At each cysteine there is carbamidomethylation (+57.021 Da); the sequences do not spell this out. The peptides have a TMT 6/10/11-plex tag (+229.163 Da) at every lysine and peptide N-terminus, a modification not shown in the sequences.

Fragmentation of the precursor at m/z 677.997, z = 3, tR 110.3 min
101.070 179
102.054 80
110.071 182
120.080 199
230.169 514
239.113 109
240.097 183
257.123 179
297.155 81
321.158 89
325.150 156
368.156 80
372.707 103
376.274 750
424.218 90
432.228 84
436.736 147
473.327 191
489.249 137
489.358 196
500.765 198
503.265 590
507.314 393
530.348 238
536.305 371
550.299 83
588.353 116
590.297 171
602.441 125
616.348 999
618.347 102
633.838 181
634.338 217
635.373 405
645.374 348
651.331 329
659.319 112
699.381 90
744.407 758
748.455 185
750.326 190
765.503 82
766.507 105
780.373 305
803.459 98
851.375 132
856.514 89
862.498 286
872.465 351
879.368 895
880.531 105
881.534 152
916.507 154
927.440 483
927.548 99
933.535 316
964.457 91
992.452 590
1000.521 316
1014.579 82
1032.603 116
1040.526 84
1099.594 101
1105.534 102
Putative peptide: GSN[Deamidated]TCELIFEDCK - highly likely
Modified residues: deamidation on N3
Molecular formula: C80[13C]8H140N18[15N]2O30S2
Calculated mass: 2030.9695 Da
Matched intensity: 36%
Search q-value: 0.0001
Protein: Isovaleryl-CoA dehydrogenase, mitochondrial (IVD, A0ABI7Y7Z3)
Location: 253-265
Taxon: Felis catus
Order not shown by the fragments: G1-N3
Fragment annotation:
ion	m/z
imm(E)	102.054
imm(F)	120.080
intact tag	230.169
y1	376.274
b3	489.249
y2	536.305
b4	590.297
y3	651.331
b5	750.326
y4	780.373
a6	851.375
b6	879.368
y5	927.440
a7	964.457
b7	992.452
y6	1040.526
b8	1105.534

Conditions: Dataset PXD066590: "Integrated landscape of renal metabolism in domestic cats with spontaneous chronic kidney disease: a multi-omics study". Sample organism: Felis catus. Sample conditions: material: kidney cortex. Cleaved with trypsin. The mass spectrometer was Orbitrap Fusion Lumos.